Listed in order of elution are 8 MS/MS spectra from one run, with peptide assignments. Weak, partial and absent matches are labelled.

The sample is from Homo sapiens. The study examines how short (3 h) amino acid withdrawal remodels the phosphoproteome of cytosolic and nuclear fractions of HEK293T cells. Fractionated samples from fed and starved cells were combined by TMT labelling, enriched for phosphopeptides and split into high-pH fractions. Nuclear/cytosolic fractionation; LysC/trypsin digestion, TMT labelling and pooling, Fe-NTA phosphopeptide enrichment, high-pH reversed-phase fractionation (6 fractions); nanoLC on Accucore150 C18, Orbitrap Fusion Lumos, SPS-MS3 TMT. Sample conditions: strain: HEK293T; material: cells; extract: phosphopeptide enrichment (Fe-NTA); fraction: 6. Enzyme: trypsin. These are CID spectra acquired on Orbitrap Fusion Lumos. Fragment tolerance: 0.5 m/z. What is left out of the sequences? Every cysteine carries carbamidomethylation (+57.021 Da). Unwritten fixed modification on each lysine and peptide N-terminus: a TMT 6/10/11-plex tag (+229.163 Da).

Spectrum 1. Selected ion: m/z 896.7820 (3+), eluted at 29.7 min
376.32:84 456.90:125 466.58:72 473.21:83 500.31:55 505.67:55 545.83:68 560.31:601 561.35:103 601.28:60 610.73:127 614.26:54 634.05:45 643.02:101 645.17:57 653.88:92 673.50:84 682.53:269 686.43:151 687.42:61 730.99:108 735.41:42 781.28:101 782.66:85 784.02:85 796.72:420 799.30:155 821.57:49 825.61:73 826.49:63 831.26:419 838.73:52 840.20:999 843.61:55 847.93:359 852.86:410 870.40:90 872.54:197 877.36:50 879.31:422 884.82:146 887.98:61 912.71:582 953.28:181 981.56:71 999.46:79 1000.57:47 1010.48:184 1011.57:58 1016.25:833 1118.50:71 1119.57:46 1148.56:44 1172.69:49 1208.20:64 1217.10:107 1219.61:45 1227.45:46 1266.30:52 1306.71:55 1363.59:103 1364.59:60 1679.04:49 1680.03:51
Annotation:
y1	376.32
y7-H3PO4^2+	456.90
y8-H3PO4^2+	500.31
y7^2+	505.67
y3	560.31
y3 13C	561.35
b7^2+	610.73
y10-H3PO4^2+	614.26
y11-H3PO4^2+	643.02
b8^2+	653.88
b9-H2O^2+	673.50
b9^2+	682.53
y5-H3PO4 or y12-H3PO4^2+	686.43
b10^2+	730.99
y12^2+	735.41
b11^2+	796.72
b12-H2O^2+ or b12-NH3^2+	831.26
b12^2+	840.20
y15-NH3^2+ or y15-H2O^2+	870.40
y15^2+	879.31
b14^2+	953.28
b15^2+	981.56
y8-H3PO4	999.46
y8-H3PO4 13C	1000.57
y7	1010.48
y7 13C	1011.57
b16-H3PO4^2+	1016.25
b6	1118.50
b6 13C	1119.57
y18^2+	1172.69
b7	1219.61
y10-H3PO4	1227.45
b8	1306.71
b9	1363.59
b12	1679.04
b12 13C	1680.03
Call: DKTESVTSGPMSPEGS(ph)PSK
Estimated confidence: 0.99

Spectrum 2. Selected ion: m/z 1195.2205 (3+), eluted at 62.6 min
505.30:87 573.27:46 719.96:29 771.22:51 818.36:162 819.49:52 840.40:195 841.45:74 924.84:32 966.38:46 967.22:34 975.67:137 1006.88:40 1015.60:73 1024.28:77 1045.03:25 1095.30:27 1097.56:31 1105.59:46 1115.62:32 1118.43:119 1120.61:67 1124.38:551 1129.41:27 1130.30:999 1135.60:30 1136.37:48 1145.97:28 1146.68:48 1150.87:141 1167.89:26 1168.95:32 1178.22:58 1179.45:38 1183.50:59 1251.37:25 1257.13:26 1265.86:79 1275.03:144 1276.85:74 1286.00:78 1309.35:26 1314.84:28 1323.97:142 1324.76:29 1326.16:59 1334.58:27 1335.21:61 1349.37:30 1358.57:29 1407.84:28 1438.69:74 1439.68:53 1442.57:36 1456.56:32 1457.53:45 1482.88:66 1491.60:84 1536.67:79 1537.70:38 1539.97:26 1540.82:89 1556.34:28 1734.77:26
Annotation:
y2	505.30
b3	573.27
y10-H3PO4^2+	719.96
y5	818.36
b6-H3PO4	840.40
b17-H3PO4^2+	924.84
b18-H3PO4^2+	975.67
b20-H3PO4^2+	1105.59
y19-H3PO4^2+	1118.43
y18^2+	1124.38
b22-H3PO4^2+	1251.37
y21^2+	1275.03
y22^2+	1323.97
b23-H3PO4^2+	1334.58
y10-H3PO4	1438.69
y24^2+	1456.56
b25^2+	1482.88
b26-H3PO4^2+	1491.60
y10	1536.67
Call: TLEVVS(ph)PSQSVTGSAGHTPYYQS(ph)PTDEK
Estimated confidence: 0.80
Alternatives: TLEVVSPS(ph)QSVTGSAGHTPYYQS(ph)PTDEK, probability 0.10
The site of the modification is ambiguous.

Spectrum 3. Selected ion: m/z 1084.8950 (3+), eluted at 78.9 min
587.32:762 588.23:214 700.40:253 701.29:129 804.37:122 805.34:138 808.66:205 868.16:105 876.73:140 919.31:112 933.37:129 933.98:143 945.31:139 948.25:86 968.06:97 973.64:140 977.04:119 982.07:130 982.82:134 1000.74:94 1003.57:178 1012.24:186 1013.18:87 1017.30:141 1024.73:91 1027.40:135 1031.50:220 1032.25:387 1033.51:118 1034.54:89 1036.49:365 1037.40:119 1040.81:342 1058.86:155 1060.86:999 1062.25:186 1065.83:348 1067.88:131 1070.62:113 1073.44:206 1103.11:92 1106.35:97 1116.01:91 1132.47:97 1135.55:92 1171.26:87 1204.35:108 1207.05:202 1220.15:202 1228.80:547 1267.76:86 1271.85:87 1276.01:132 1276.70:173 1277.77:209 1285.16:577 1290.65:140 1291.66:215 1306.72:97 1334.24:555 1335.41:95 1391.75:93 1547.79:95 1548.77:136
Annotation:
y3	587.32
y3 13C	588.23
y4	700.40
y4 13C	701.29
b14-H3PO4^2+ or b13^2+	804.37
b16-H3PO4^2+ or y24^3+	876.73
b17^2+	982.07
b19-H3PO4^2+	1012.24
y7	1031.50
b19^2+	1060.86
b21-H3PO4^2+	1106.35
y8	1132.47
b8-H2O or y21-H2O^2+	1135.55
b24-H3PO4^2+	1285.16
y10	1290.65
y13	1547.79
Call: EVS(ph)SRPSTPGLSVVSGISATSEDIPNK
Estimated confidence: 0.25
Alternatives: EVSS(ph)RPSTPGLSVVSGISATSEDIPNK, probability 0.20; EVSSRPSTPGLS(ph)VVSGISATSEDIPNK, probability 0.15; EVSSRPST(ph)PGLSVVSGISATSEDIPNK, probability 0.10
The site of the modification is ambiguous.

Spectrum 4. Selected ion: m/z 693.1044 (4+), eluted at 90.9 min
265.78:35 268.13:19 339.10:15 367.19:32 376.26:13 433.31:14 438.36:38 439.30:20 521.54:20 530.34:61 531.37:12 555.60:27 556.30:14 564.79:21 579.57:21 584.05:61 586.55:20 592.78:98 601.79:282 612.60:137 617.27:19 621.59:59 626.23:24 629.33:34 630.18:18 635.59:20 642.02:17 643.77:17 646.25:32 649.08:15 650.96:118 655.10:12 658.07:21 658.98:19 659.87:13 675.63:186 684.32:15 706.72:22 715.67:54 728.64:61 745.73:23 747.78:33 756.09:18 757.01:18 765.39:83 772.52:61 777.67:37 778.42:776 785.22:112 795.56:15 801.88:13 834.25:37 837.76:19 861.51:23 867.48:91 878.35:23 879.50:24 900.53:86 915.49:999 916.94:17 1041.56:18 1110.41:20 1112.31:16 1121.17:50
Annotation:
y3^2+	265.78
y3	530.34
y3 13C	531.37
y10^2+	601.79
y11^2+	658.07
y12^2+	715.67
y13^2+	765.39
b12^2+	785.22
b6	878.35
Call: VGS(ph)PLDYSLVDLPSTNGQSPGK
Estimated confidence: 0.60
Alternatives: VGSPLDY(ph)SLVDLPSTNGQSPGK, probability 0.40
The site of the modification is ambiguous.

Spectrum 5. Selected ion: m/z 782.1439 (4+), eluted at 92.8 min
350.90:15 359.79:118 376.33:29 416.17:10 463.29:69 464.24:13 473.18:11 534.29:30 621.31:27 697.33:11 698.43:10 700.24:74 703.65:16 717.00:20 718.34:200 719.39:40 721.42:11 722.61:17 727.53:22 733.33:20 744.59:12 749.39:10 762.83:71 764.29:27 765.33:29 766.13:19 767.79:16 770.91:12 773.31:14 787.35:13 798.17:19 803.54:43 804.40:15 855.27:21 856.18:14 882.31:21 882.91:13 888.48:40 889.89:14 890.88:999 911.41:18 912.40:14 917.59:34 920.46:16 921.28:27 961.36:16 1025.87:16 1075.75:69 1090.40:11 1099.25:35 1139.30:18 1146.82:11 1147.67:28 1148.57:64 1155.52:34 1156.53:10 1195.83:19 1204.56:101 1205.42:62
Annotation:
y5^2+	359.79
y1	376.33
y2	463.29
y2 13C	464.24
y3	534.29
y4	621.31
y5	718.34
y5 13C	719.39
b12^2+	764.29
b19-H3PO4^2+	1099.25
b20^2+ or b21-H3PO4^2+	1204.56
Call: LEDAESSNPNLQS(ph)LLSTDALPSASK
Estimated confidence: 0.70
Alternatives: LEDAESSNPNLQSLLS(ph)TDALPSASK, probability 0.10
The site of the modification is ambiguous.

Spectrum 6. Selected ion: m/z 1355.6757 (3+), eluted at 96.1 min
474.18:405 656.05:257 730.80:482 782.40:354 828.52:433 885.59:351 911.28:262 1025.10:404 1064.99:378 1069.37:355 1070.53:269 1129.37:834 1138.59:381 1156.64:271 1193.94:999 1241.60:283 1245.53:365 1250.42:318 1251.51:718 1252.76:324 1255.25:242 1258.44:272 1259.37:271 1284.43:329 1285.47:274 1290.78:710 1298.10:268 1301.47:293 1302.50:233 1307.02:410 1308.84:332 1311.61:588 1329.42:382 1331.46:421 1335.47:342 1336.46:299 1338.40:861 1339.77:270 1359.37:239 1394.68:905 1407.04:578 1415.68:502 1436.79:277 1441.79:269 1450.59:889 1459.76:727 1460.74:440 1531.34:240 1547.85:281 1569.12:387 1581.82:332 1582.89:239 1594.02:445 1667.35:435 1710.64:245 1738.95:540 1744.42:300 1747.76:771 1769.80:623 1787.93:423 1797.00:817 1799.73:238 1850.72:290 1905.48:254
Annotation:
b2	474.18
b8-H2O^2+	656.05
y5	782.40
b11^2+	828.52
y6	911.28
b15^2+	1064.99
y8	1069.37
y8 13C	1070.53
b16^2+	1129.37
y9	1156.64
b17^2+	1193.94
b7 or b18-H2O^2+	1241.60
b18^2+	1250.42
y20^2+	1255.25
y11	1436.79
b9-H2O	1441.79
b9	1459.76
b9 13C	1460.74
y12-H2O	1547.85
y13-H3PO4	1581.82
y13-H3PO4 13C	1582.89
y14-H3PO4	1710.64
Call: EDKPLSLSMPVITEEEENES(ph)LSGTEFTASK
Estimated confidence: 0.40
Alternatives: EDKPLSLSMPVITEEEENESLS(ph)GTEFTASK, probability 0.40; EDKPLSLSMPVIT(ph)EEEENESLSGTEFTASK, probability 0.05; EDKPLSLSMPVITEEEENESLSGT(ph)EFTASK, probability 0.05
The site of the modification is ambiguous.

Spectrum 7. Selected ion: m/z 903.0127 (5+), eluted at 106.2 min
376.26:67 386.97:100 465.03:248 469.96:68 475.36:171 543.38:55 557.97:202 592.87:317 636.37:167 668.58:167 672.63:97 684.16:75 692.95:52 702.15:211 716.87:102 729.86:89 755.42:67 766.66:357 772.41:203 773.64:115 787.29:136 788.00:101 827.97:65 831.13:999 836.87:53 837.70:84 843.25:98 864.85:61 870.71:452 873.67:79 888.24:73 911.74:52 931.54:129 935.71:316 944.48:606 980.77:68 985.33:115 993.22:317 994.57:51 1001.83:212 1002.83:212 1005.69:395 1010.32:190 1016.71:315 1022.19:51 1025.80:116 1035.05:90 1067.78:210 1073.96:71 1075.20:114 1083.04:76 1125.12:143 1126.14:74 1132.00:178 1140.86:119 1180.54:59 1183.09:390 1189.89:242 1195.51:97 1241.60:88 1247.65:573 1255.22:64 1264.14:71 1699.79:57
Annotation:
y1	376.26
y5^2+	386.97
y6^2+	465.03
b6^2+	469.96
y2	475.36
b7^2+	543.38
y7^2+	557.97
b8^2+	592.87
b9^2+	636.37
y9^2+	672.63
b10^2+	702.15
y10^2+	729.86
b11^2+	766.66
y5	772.41
b12^2+	831.13
y6-NH3	911.74
y13^2+ or b14-H2O^2+	935.71
b14^2+	944.48
y14^2+ or b15-H2O^2+	993.22
y15-H3PO4^2+	1025.80
b16^2+	1067.78
y16-H3PO4^2+	1083.04
b17^2+	1125.12
y16^2+	1132.00
y17-H3PO4^2+	1140.86
y17-H2O^2+	1180.54
y17^2+	1189.89
b28^3+	1247.65
Call: NRPLLDFVSMEELNDMDDYDS(ph)EDDNDWRPTVVK
Estimated confidence: 0.85
Alternatives: NRPLLDFVSMEELNDMDDY(ph)DSEDDNDWRPTVVK, probability 0.15
The site of the modification is ambiguous.

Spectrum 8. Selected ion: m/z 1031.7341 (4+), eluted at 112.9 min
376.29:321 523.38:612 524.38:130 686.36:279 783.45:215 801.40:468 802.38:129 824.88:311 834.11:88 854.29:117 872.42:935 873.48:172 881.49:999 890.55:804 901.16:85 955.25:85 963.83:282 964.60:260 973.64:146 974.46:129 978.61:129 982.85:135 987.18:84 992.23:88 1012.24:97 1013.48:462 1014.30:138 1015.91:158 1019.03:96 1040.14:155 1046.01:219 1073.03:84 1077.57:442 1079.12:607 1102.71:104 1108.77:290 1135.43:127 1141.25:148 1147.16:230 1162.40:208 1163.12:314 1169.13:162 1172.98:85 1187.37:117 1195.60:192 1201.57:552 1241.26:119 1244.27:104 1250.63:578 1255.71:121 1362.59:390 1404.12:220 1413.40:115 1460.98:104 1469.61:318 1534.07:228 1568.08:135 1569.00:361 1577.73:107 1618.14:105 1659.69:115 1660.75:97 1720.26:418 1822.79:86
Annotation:
y1	376.29
y2	523.38
y2 13C	524.38
y3	686.36
b11^2+ or y4-H2O	783.45
y4	801.40
y4 13C	802.38
b12^2+	834.11
y5	872.42
y5 13C	873.48
b13^2+	890.55
y14^2+	901.16
b14^2+	963.83
b15^2+	1013.48
b16^2+	1077.57
b18^2+	1162.40
y19^2+	1172.98
b20^2+	1255.71
b22^2+	1362.59
b24^2+	1469.61
b25^2+	1534.07
b29^2+	1720.26
Call: HDSEQDNS(ph)DNNTIFVQGLGENVTIESVADYFK
Estimated confidence: 0.35
Alternatives: HDS(ph)EQDNSDNNTIFVQGLGENVTIESVADYFK, probability 0.35; HDSEQDNSDNNT(ph)IFVQGLGENVTIESVADYFK, probability 0.25
The site of the modification is ambiguous.